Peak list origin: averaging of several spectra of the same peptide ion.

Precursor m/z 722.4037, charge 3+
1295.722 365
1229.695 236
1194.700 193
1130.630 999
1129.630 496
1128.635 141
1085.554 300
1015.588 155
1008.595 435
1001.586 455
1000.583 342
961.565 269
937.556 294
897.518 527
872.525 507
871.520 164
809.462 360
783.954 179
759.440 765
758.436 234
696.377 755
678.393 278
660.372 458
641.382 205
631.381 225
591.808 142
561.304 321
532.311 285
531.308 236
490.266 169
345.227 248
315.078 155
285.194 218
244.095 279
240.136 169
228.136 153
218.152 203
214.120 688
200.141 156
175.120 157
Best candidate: DQKGAVASLTSVAKLPFAYAK
Conf.: 0.99
PTMs: none | Formula: C99H161N25O29 | Intensity explained: 31% | Source protein: Formate acetyltransferase 1 (pflB, P09373) | Taxon: Escherichia coli | Order not fixed by the main ion series: D1-Q2, G4-T10, S11-V12, F17-Y19, A20-K21
Peak annotations:
200.141	y2-18
218.152	y2
228.136	int GAV
244.095	b2
641.382	y19^3
696.377	y6
783.954	b16^2
809.462	y7
897.518	y18^2
937.556	y8
961.565	y19^2
1008.595	y9
1194.700	y11

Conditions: The sample is from Escherichia coli. Which fragmentation method? HCD.